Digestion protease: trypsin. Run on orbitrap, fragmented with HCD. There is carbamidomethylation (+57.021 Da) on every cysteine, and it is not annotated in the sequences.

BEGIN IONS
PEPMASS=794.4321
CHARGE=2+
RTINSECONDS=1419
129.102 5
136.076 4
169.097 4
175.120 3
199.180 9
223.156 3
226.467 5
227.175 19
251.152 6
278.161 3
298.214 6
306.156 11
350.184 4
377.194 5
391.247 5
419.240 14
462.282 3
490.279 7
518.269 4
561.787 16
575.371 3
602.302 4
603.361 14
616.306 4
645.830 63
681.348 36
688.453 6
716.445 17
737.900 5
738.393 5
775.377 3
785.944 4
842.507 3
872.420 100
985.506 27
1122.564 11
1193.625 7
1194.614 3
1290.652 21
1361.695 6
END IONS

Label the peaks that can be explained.
175.12  y1
518.27  y4
775.38  y6
872.42  y7
985.51  y8
1122.56  y9
561.79  y9++
1290.65  y11
645.83  y11++
1361.70  y12
681.35  y12++
737.90  y13++
227.18  b2
298.21  b3
603.36  b6
716.45  b7
462.28  b9-H2O++
199.18  a2
575.37  a6
688.45  a7
169.10  int(AP)
223.16  int(HL-CO)
251.15  int(HL)
306.16  int(PAH)
377.19  int(APAH)
419.24  int(PAHL)

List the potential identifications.
ILAPAHLPQEQSQR [firm, 99%]

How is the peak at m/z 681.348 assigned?
The peak at m/z 681.348 belongs to y12++, i.e. the last 12 residues (APAHLPQEQSQR), charge 2+.

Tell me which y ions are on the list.
y1, y4, y6, y7, y8, y9, y11, y12 and y13.

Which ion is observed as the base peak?
m/z 872.420 is labelled y7, which refers to the last 7 residues (PQEQSQR), charge 1+.